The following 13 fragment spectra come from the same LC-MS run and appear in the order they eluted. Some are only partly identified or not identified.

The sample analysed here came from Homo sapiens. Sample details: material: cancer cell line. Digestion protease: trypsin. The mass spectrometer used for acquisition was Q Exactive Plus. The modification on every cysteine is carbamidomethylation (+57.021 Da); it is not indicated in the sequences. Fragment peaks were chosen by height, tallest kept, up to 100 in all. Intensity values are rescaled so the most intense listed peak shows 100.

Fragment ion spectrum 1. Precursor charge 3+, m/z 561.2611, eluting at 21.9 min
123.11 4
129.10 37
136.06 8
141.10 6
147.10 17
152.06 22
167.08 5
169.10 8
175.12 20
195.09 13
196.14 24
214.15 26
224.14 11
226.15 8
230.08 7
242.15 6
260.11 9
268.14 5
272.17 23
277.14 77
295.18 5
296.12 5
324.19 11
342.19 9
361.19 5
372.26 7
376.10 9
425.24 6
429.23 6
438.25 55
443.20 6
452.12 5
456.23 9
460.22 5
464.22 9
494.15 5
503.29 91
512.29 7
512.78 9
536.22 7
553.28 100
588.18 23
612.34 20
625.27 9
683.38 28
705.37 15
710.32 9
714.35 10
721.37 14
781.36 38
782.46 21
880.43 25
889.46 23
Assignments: y1 = 175.12, y4 = 456.23, y5 = 553.28, y5(2+) = 277.14, y7 = 721.37, y7(2+) = 361.19, y9 = 889.46, y5-H2O(2+) = 268.14, y14-H3PO4(2+) = 705.37
First choice: SSPES[Phospho]PKPAPAPGSHR
Confidence: 60%
Could also be: SS[Phospho]PESPKPAPAPGSHR (10%)
The peaks do not settle the modification site.
Measured neutral mass: 1680.761 Da

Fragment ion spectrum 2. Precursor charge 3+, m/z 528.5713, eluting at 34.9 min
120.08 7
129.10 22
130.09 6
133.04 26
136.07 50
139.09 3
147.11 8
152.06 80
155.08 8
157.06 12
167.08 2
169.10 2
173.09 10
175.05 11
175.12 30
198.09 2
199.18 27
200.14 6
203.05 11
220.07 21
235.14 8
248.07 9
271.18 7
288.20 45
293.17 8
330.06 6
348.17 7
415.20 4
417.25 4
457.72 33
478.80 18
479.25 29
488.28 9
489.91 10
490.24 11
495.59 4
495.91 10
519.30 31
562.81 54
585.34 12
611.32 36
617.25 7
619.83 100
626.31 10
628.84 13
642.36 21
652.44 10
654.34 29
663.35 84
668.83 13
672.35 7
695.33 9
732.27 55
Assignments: y1 = 175.12, y2 = 288.20, y3 = 417.25, y4 = 488.28, y5 = 585.34, y5(2+) = 293.17, y6 = 642.36, y12(2+) = 668.83, b2 = 248.07, y2-NH3 = 271.18, y10-H3PO4(2+) = 519.30, y11-H3PO4(2+) = 562.81, y12-H3PO4(2+) = 619.83, y13-H3PO4(2+) = 663.35, a1 = 133.04, a2 = 220.07, precursor-H3PO4(3+) = 495.91, int. GP = 155.08, int. PA = 169.10, int. NSGR = 415.20
First choice: CSNSGRLS[Phospho]GPAELR
Confidence: 98%
Elemental formula: C59H103N22O25PS; Calculated mass: 1582.6923 Da; Backbone bonds with an ion: 7 of 13; Measured neutral mass: 1582.692 Da; Termini: one end was not made by the enzyme

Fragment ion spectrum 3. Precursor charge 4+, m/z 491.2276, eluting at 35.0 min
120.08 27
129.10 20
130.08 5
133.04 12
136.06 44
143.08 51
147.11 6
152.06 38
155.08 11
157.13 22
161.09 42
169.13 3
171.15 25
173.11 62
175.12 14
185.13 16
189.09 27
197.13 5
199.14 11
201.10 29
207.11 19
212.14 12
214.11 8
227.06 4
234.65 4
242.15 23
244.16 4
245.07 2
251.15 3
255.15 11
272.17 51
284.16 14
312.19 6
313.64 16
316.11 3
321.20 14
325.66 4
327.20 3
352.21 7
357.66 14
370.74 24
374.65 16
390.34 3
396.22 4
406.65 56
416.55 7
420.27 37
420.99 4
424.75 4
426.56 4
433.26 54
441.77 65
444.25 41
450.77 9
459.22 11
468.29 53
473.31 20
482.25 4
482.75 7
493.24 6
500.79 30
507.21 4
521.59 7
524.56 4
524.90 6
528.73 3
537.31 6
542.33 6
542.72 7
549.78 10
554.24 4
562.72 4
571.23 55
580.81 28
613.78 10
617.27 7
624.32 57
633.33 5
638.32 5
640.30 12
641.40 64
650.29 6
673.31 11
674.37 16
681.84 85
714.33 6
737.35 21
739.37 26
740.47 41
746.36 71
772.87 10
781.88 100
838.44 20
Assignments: y1 = 175.12, y2 = 272.17, y4 = 468.29, y4(2+) = 234.65, y8(2+) = 493.24, y9(2+) = 549.78, y11(2+) = 673.31, y14(3+) = 554.24, b2 = 189.09, b6 = 617.27, y2-NH3 = 255.15, y5-H3PO4 = 537.31, y6-H3PO4 = 674.37, y8-H3PO4(2+) = 444.25, y9-H3PO4(2+) = 500.79, y10-H3PO4(2+) = 580.81, y11-H3PO4(2+) = 624.32, y12-H3PO4(2+) = 681.84, y13-H3PO4(2+) = 746.36, y14-H3PO4(2+) = 781.88, b3-H2O = 284.16, a2 = 161.09, int. AED = 316.11, Imm-C(cam) = 133.04
First choice: TSLAEDSCLGRHS[Phospho]PVPR
Confidence: 99%
Elemental formula: C77H129N26O30PS; Calculated mass: 1960.8826 Da; Backbone bonds with an ion: 8 of 16; Measured neutral mass: 1960.881 Da

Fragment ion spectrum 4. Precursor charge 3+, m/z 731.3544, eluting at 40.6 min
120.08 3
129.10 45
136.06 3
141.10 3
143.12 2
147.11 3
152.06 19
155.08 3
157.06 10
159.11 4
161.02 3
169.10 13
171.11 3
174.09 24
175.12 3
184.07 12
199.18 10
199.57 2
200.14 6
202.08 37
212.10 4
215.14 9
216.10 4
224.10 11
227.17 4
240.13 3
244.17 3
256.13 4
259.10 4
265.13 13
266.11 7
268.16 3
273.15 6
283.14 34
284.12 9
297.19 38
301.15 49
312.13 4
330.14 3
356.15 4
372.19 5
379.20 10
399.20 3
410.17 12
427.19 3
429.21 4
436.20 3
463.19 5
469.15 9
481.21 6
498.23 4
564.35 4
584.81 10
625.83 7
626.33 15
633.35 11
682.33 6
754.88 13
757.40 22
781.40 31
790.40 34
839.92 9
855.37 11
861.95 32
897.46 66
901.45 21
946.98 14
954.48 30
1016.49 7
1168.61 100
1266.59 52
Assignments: y2 = 215.14, y7 = 855.37, y12 = 1266.59, b2 = 202.08, b3 = 301.15, b4 = 372.19, b5 = 429.21, b14(2+) = 625.83, y7-H3PO4 = 757.40, y7-H3PO4(2+) = 379.20, y8-NH3(2+) = 463.19, y9-H3PO4 = 901.45, y12-H3PO4 = 1168.61, y12-H3PO4(2+) = 584.81, y18-H3PO4(2+) = 861.95, b2-H2O = 184.07, b3-H2O = 283.14, b3-NH3 = 284.12, b6-H2O = 498.23, b19-NH3(2+) = 897.46, a2 = 174.09, a3 = 273.15, int. PA-CO = 141.10, int. VA-CO = 143.12, int. PG = 155.08, int. PA = 169.10, int. VA = 171.11, int. AK = 200.14, int. NP = 212.10, int. AGS = 216.10, int. GSN = 259.10, int. PGL = 268.16, int. PAK = 297.19, int. AGSN = 330.14, int. GSNP = 356.15, int. PAKPGL = 564.35
First choice: NSVAGSNPAKPGLGSPGRYS[Phospho]PV
Confidence: 80%
Measured neutral mass: 2191.041 Da

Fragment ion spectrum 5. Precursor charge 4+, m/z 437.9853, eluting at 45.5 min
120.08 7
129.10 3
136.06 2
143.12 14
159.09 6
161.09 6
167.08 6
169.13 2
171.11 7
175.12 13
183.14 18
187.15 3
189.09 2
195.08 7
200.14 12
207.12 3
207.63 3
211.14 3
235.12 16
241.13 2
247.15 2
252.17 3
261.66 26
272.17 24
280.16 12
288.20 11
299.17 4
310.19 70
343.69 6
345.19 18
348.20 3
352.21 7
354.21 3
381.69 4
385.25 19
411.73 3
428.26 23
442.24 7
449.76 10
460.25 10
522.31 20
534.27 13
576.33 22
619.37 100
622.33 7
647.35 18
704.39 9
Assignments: y1 = 175.12, y2 = 272.17, y3 = 385.25, y4 = 522.31, y4(2+) = 261.66, y5 = 619.37, y5(2+) = 310.19, y5(3+) = 207.12, b2 = 189.09, b3 = 345.19, b4 = 442.24, y8-H3PO4(2+) = 449.76, b6-H2O = 622.33, b8-H3PO4(2+) = 411.73, b9-H3PO4(2+) = 460.25, a2 = 161.09, int. PI = 211.14, int. PH = 235.12, int. IPH = 348.20
First choice: STRPPTLS[Phospho]PIPHIPR
Confidence: 98%
Elemental formula: C75H126N23O23P; Calculated mass: 1747.9135 Da; Backbone bonds with an ion: 8 of 14; Measured neutral mass: 1747.912 Da; Termini: one end was not made by the enzyme

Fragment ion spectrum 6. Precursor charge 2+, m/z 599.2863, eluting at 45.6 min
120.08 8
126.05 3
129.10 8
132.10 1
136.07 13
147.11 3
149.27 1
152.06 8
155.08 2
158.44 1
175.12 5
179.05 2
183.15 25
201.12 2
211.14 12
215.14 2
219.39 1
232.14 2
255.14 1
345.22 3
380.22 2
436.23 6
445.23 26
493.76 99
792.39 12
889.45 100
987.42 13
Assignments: y1 = 175.12, y2 = 232.14, y3 = 345.22, y9 = 987.42, b2 = 211.14, y8-H3PO4 = 792.39, y9-H3PO4 = 889.45, y9-H3PO4(2+) = 445.23, y10-H3PO4(2+) = 493.76, a2 = 183.15, int. PG = 155.08, int. SL = 201.12
First choice: LPPGS[Phospho]YASLGR
Confidence: 55%
Could also be: LPPGSYAS[Phospho]LGR (45%)
The peaks do not settle the modification site.
Measured neutral mass: 1196.558 Da

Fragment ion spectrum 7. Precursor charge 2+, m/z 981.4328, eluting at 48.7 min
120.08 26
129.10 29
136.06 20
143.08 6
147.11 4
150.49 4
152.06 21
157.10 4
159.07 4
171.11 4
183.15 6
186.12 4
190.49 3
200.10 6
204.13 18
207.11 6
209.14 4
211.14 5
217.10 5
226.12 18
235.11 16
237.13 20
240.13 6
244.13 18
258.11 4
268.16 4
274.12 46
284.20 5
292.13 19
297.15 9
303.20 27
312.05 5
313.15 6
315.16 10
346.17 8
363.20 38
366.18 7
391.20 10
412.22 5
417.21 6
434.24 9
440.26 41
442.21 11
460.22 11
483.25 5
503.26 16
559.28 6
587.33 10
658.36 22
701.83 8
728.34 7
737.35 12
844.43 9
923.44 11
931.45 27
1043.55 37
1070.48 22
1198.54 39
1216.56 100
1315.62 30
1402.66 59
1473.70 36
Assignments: y1 = 147.11, y2 = 204.13, y3 = 303.20, y4 = 440.26, y5 = 587.33, y6 = 658.36, y8 = 844.43, y9 = 931.45, b2 = 235.11, b3 = 292.13, b4 = 391.20, y1-H2O = 129.10, y2-H2O = 186.12, y12-H3PO4 = 1216.56, y13-H3PO4 = 1315.62, y14-H3PO4 = 1402.66, y14-H3PO4(2+) = 701.83, y15-H3PO4 = 1473.70, y15-H3PO4(2+) = 737.35, b2-H2O = 217.10, b3-H2O = 274.12, a2 = 207.11, a4 = 363.20, int. GV = 157.10, int. AS = 159.07, int. VA = 171.11, int. HV-CO = 209.14, int. SGV-H2O = 226.12, int. HV = 237.13, int. SGV = 244.13, int. GEA = 258.11, int. SGVA = 315.16, Imm-F = 120.08
First choice: FSGVASVESS[Phospho]SGEAFHVGK
Confidence: 50%
Could also be: FSGVASVES[Phospho]SSGEAFHVGK (45%)
The peaks do not settle the modification site.
Measured neutral mass: 1960.851 Da

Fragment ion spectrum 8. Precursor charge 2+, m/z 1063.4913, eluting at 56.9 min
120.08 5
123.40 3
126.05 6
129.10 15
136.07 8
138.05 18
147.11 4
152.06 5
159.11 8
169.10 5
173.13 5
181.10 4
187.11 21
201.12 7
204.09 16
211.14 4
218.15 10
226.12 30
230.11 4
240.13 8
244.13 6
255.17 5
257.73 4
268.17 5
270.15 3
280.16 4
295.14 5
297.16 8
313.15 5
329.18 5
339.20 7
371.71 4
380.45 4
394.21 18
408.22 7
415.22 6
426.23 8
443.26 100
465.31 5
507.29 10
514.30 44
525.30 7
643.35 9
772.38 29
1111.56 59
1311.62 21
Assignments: y1 = 147.11, y2 = 218.15, y4 = 443.26, y5 = 514.30, y6 = 643.35, y7 = 772.38, y10 = 1111.56, b2 = 187.11, y1-H2O = 129.10, y2-NH3 = 201.12, y3-NH3 = 329.18, y4-NH3 = 426.23, y12-H3PO4 = 1311.62, b2-H2O = 169.10, b3-H2O = 268.17, b6-H2O = 525.30, a2 = 159.11, int. PL = 211.14, int. PQ = 226.12, int. VGS = 244.13, int. APQ = 297.16
First choice: SVVGSLSSMS[Phospho]PLEEEAPQAK
Confidence: 80%
Measured neutral mass: 2124.968 Da

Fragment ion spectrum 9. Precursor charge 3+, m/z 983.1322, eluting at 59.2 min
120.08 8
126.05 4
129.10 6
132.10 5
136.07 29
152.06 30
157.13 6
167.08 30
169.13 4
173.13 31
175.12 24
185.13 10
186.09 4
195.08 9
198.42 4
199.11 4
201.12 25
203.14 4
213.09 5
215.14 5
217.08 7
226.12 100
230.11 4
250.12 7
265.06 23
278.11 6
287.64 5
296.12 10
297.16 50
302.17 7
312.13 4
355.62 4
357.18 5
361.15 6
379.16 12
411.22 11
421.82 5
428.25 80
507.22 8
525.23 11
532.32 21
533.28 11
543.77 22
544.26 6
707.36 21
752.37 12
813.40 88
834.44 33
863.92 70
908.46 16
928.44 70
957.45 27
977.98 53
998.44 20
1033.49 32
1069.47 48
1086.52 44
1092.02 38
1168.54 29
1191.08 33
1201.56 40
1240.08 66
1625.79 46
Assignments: y1 = 175.12, y4 = 532.32, y7 = 834.44, y9(2+) = 543.77, y10 = 1201.56, y12(2+) = 707.36, y14 = 1625.79, y14(2+) = 813.40, y15(2+) = 863.92, y16(2+) = 928.44, y17(2+) = 977.98, b2 = 201.12, b3 = 302.17, y18-NH3(2+) = 1033.49, a2 = 173.13, int. TP = 199.11, int. PD = 213.09, int. LT = 215.14, int. TQ = 230.11, int. PS[Phospho] = 265.06, int. QVE = 357.18, Imm-F = 120.08
First choice: SLTPS[Phospho]PTTQVETPDLVDHDNTSPLFR
Confidence: 80%
Measured neutral mass: 2946.375 Da

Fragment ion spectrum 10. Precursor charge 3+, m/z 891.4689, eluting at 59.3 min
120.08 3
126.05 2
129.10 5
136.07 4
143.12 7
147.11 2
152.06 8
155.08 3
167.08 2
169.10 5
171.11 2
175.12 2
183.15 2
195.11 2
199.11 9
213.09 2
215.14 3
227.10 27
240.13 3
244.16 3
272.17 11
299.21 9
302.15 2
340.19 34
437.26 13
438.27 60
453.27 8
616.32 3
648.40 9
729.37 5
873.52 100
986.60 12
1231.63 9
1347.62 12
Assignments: y1 = 147.11, y2 = 244.16, y3(2+) = 171.11, y4 = 438.27, y6 = 648.40, y9 = 873.52, y9(2+) = 437.26, y10 = 986.60, b3 = 299.21, b13 = 1347.62, y1-H2O = 129.10, b2-NH3 = 169.10, int. PG = 155.08, int. PP = 195.11, int. PE-CO = 199.11, int. PE = 227.10, int. PEL = 340.19, int. PELL = 453.27
First choice: KGIPLATGDTS[Phospho]PEPELLPGAPLPPPK
Confidence: 70%
Could also be: KGIPLATGDT[Phospho]SPEPELLPGAPLPPPK (10%); KGIPLAT[Phospho]GDTSPEPELLPGAPLPPPK (10%)
The peaks do not settle the modification site.
Measured neutral mass: 2671.385 Da

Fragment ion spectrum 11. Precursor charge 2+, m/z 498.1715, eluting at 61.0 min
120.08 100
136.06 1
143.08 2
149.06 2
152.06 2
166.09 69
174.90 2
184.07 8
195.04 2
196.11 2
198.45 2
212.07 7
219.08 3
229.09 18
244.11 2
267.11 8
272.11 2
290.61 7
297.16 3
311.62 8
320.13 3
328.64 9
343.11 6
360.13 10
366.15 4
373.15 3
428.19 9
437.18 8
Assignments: y1 = 166.09, b2 = 229.09, b3 = 360.13, y3-H3PO4 = 366.15, y4-H3PO4 = 437.18, b2-NH3 = 212.07, b3-NH3 = 343.11, Imm-F = 120.08
First choice: NNMTAS[Phospho]MF
Confidence: 25%
Measured neutral mass: 994.328 Da

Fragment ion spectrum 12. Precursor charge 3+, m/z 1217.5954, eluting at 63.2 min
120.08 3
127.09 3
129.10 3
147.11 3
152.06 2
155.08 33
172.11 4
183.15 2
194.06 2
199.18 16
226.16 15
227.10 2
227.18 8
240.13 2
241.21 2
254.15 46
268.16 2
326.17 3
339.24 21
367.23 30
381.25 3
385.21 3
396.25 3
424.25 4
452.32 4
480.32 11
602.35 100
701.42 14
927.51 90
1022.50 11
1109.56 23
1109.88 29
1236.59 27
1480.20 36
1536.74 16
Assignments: y1 = 147.11, y6 = 602.35, y7 = 701.42, y9 = 927.51, b2 = 227.18, b4 = 381.25, b5 = 480.32, y1-H2O = 129.10, y18-H3PO4(2+) = 1022.50, a2 = 199.18, a5 = 452.32, int. PG-CO = 127.09, int. PG = 155.08, int. PE = 227.10, int. PGV = 254.15, int. LPG = 268.16, int. PEV = 326.17, int. LPGV = 367.23, int. PSSL = 385.21, int. PGVLG = 424.25, Imm-F = 120.08
First choice: ILPGVLGSETLSNEVFQES[Phospho]EEEKQPEVPSSLAK
Confidence: 65%
Could also be: ILPGVLGSETLS[Phospho]NEVFQESEEEKQPEVPSSLAK (10%); ILPGVLGS[Phospho]ETLSNEVFQESEEEKQPEVPSSLAK (10%)
The peaks do not settle the modification site.
Measured neutral mass: 3649.764 Da

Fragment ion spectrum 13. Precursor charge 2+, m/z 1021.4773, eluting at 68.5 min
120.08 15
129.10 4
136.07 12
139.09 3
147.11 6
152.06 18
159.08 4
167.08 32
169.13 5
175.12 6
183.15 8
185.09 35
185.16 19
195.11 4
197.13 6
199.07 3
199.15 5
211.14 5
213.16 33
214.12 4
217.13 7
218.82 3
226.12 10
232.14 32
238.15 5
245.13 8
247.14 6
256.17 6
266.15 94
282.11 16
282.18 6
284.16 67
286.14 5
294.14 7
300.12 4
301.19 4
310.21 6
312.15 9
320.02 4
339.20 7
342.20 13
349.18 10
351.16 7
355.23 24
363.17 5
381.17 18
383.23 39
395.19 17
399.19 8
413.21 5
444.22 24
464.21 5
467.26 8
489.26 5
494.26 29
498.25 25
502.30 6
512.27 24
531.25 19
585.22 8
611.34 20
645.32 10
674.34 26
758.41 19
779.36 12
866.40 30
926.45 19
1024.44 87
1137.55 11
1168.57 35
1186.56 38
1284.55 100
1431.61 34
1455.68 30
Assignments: y1 = 147.11, y5 = 585.22, y9 = 1024.44, y11 = 1284.55, y12 = 1431.61, b4 = 413.21, b5 = 512.27, b6 = 611.34, b7 = 758.41, y1-H2O = 129.10, y9-H3PO4 = 926.45, y11-H3PO4 = 1186.56, b4-H2O = 395.19, b5-H2O = 494.26, int. PSV-H2O = 266.15, int. DPS-H2O = 282.11, int. PSV = 284.16, int. DPS = 300.12, int. PSVV = 383.23, int. DPSV = 399.19, Imm-F = 120.08
First choice: IDPSVVFPYPLNDSSS[Phospho]PK
Confidence: 60%
Could also be: IDPSVVFPYPLNDSS[Phospho]SPK (15%); IDPSVVFPYPLNDS[Phospho]SSPK (15%)
The peaks do not settle the modification site.
Measured neutral mass: 2040.940 Da